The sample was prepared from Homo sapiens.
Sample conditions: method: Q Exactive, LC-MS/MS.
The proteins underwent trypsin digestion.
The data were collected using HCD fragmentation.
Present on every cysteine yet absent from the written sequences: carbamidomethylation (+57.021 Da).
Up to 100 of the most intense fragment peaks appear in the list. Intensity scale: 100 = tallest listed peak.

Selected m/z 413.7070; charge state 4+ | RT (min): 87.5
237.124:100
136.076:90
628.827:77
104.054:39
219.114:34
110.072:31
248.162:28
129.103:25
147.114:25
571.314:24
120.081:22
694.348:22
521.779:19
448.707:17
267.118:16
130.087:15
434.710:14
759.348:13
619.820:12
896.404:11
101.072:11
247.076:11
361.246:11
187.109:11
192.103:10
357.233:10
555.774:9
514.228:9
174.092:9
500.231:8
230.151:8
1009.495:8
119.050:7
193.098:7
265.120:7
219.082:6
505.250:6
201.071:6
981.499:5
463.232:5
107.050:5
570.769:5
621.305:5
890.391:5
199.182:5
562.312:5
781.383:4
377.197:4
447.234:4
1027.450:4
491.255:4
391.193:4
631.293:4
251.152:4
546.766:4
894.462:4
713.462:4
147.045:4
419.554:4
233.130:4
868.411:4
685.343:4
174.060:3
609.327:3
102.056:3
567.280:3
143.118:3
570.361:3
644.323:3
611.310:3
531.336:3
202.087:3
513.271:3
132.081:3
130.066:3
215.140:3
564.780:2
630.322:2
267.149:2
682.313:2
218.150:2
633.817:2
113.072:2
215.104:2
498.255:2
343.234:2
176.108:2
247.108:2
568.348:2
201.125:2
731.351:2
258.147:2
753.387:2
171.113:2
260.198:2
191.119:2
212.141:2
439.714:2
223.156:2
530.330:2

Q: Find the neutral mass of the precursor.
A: That works out to 1650.799 Da: (m/z − 1.00728) × 4.

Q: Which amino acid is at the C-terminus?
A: Residue: lysine (K).

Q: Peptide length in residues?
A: It contains 13 residues.

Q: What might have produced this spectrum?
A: TYMDVMREQHLTK (confidence 99%)

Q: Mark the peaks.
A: immonium Q (101.072), immonium E (102.056), immonium M (104.054), immonium H (110.072), y1-H2O (129.103), y1-NH3 (130.087), immonium Y (136.076), y1 (147.114), internal-DV-CO (187.109), internal-DV (215.104), internal-LT (215.140), internal-MD-CO (219.082), internal-HL-CO (223.156), y2-H2O (230.151), a2 (237.124), internal-MD (247.076), b2-H2O (247.108), y2 (248.162), internal-HL (251.152), b2 (265.120), y3-H2O (343.234), y3 (361.246), y10+++ (419.554), y11+++ (463.232), y8-NH3++ (513.271), y8++ (521.779), y9-H2O++ (562.312), y9++ (571.314), y10-H2O++ (619.820), y10++ (628.827), y11-H2O++ (685.343), y11++ (694.348)

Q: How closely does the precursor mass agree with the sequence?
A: By calculation the m/z is 413.7037, which means an error of +7.9 ppm.